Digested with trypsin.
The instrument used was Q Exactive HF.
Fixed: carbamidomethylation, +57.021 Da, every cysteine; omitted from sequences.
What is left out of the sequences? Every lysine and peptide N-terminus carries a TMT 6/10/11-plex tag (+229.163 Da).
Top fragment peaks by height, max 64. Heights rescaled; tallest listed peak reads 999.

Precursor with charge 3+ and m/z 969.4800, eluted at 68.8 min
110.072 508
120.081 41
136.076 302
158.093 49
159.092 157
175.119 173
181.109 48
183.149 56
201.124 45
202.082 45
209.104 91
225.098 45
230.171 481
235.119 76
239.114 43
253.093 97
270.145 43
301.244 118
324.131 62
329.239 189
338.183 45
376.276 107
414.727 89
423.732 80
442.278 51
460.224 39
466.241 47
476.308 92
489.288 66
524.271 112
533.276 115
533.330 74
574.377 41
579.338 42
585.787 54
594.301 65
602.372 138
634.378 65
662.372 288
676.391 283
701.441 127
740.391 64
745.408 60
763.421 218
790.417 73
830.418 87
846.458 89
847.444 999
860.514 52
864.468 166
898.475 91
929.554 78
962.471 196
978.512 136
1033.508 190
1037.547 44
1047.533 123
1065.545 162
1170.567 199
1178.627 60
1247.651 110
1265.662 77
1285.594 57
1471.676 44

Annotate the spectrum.
y7 847.444
H immonium 110.072
cleaved tag 230.171
Y immonium 136.076
b4 662.372
b5 763.421
y10 1170.567
y8 962.471
y9 1033.508
b1 329.239
y1 175.119
b6 864.468
b8 1065.545
W immonium 159.092
b7 978.512
b8-H2O 1047.533
a1 301.244
b10-H2O 1247.651
internal-DH 253.093
b2 476.308
internal-HA 209.104
b6-H2O 846.458
y7-NH3 830.418
b10 1265.662
b3 533.330
y6 790.417
a4 634.378
y4 594.301
internal-DHA 324.131
b9 1178.627
b5-H2O 745.408
y11 1285.594
y10++ 585.787
y1-NH3 158.093
internal-HA-CO 181.109
y3 466.241
internal-DH-CO 225.098
internal-SL 201.124
internal-NS 202.082
y2 338.183
y12 1471.676
a8 1037.547
F immonium 120.081

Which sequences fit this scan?
VFGETTNSLSVAWDHADGPVQQYR (0.99)